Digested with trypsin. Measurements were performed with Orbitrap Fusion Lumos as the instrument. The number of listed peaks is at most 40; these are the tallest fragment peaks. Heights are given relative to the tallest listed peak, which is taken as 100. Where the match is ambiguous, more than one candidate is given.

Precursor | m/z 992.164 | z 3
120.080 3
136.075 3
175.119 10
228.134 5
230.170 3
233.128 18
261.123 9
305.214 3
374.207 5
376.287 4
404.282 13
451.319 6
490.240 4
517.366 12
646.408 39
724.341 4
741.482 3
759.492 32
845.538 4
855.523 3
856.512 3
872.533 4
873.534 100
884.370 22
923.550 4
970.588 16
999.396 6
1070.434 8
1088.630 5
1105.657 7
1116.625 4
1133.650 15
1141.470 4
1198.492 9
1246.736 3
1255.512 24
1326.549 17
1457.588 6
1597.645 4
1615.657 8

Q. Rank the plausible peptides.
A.
1. [TMTpro]-VIEINPYLLGTMAGGAADC[Carbamidomethyl]SFWER 0.99

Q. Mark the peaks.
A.
873.53 b5
646.41 b3
759.49 b4
1255.51 y11
884.37 y6
233.13 int(PY-CO)
1326.55 y12
970.59 b6
1133.65 b7
404.28 b1
517.37 b2
175.12 y1
1198.49 y10
261.12 int(PY)
1615.66 y15
1070.43 y8
1105.66 a7
999.40 y7
1457.59 y13
228.13 int(IN)
374.21 int(PYL)
490.24 y3
1141.47 y9
845.54 a5
1597.65 y15-H2O
376.29 a1
1116.63 b7-NH3
724.34 y5
136.08 imm. Y
305.21 whole tag
1246.74 b8
120.08 imm. F
855.52 b5-H2O
741.48 b4-H2O
856.51 b5-NH3

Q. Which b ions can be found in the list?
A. b1, b2, b3, b4, b5, b6, b7 and b8.